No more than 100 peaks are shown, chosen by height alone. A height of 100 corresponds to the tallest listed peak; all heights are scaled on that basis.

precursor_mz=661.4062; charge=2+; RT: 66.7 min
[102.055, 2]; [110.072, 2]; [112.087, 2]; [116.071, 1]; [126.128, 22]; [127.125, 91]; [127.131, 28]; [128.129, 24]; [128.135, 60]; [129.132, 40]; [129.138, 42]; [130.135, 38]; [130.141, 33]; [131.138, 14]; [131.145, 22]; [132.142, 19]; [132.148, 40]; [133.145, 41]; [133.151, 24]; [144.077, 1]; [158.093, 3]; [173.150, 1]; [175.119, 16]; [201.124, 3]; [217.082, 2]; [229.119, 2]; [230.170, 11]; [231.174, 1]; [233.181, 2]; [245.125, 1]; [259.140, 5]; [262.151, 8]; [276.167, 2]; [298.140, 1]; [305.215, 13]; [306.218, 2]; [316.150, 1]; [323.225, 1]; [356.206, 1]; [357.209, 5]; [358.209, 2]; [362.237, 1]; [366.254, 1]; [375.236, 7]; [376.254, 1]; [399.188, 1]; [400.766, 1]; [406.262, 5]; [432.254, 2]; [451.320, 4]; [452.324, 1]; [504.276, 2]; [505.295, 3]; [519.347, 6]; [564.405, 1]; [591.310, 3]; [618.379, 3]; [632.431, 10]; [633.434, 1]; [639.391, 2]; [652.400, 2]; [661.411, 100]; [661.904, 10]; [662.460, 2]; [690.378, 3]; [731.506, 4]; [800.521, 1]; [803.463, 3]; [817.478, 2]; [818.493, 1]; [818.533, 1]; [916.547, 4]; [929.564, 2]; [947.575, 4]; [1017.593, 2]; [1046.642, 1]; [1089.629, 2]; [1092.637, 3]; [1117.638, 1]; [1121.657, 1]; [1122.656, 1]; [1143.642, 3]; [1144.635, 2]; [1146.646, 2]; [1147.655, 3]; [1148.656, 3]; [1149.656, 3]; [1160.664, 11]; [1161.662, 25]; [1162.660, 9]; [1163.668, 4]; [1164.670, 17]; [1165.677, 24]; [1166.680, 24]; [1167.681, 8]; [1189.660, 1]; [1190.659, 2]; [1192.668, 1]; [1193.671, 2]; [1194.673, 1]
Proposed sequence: (+304.21)-TLLVSEVTR [99%]
Calculated monoisotopic mass: 1320.7938 Da
Precursor mass error: +3.1 ppm
Share of listed intensity explained: 66%
Backbone bonds with an ion: 8 of 8
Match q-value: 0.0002
Protein match: SH3 domain-binding protein 4 (SH3BP4, Q9P0V3)
Residues: 503-511
Taxon: Homo sapiens
Precursor neutral mass: 1320.798 Da
Peak annotations: E immonium = 102.055 | R-17 immonium = 112.087 | tag reporter = 126.128 | tag reporter = 127.125 | tag reporter = 127.131 | tag reporter = 128.129 | tag reporter = 128.135 | tag reporter = 129.132 | tag reporter = 129.138 | tag reporter = 130.135 | tag reporter = 130.141 | tag reporter = 131.138 | tag reporter = 131.145 | tag reporter = 132.142 | tag reporter = 132.148 | tag reporter = 133.145 | tag reporter = 133.151 | y1-17 = 158.093 | y1 = 175.119 | y2-17 = 259.140 | y2 = 276.167 | internal VSE-18 = 298.140 | whole tag = 305.215 | whole tag+i = 306.218 | internal VSE = 316.150 | y3 = 375.236 | b1 = 406.262 | y4 = 504.276 | b2 = 519.347 | y5 = 591.310 | b3 = 632.431 | b3+i = 633.434 | precursor-18(2+) = 652.400 | y6 = 690.378 | b4 = 731.506 | b5-18 = 800.521 | y7 = 803.463 | b5 = 818.533 | y8 = 916.547 | b6-18 = 929.564 | b6 = 947.575 | b7 = 1046.642

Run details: The sample: organism: Homo sapiens; influenza A virus; strain: A549; material: cells; fraction: F13. Digestion protease: trypsin. For these spectra the fragmentation method was HCD.